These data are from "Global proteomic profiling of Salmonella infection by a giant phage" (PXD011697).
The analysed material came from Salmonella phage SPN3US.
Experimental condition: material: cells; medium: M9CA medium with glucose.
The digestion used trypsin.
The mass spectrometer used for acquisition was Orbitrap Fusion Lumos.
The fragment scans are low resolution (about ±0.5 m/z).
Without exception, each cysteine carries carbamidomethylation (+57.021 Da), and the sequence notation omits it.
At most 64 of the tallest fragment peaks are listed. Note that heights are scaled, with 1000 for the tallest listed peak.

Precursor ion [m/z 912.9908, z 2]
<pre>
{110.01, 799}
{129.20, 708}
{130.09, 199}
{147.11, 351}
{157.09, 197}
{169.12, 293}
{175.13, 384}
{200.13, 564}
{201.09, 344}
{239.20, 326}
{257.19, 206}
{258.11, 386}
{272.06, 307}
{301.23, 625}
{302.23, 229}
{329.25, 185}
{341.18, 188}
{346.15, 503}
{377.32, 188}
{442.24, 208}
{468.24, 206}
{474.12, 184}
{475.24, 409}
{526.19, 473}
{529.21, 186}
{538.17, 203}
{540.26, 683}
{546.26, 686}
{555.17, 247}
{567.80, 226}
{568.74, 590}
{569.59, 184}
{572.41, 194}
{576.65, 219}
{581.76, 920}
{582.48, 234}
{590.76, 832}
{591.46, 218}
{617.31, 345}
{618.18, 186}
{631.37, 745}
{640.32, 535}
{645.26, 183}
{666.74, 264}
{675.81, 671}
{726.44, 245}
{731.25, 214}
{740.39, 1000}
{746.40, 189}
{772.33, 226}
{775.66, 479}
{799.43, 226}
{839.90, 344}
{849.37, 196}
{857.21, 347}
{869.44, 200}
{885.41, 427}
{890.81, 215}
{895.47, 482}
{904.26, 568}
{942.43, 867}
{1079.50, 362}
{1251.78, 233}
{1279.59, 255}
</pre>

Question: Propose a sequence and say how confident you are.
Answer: RVLCATALGHTVAEAQK
Assignment confidence: 0.99
Other possibilities: none found

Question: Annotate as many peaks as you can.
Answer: 110.01 imm(H), 129.20 a1 or y1-H2O, 147.11 y1, 257.19 y2-H2O, 341.18 a3, 346.15 y3, 442.24 y8^2+, 475.24 y4, 529.21 b4, 540.26 b10^2+, 546.26 y5, 590.76 b11^2+, 645.26 y6, 675.81 b13^2+, 740.39 b14^2+, 746.40 y7, 772.33 b7, 839.90 b16^2+, 885.41 b8, 904.26 prec-H2O^2+, 942.43 b9, 1079.50 b10, 1279.59 b12 or y13-NH3

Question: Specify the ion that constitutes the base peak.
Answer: The identity of the m/z 740.39 peak is b14^2+: the first 14 residues (RVLCATALGHTVAE), charge 2+.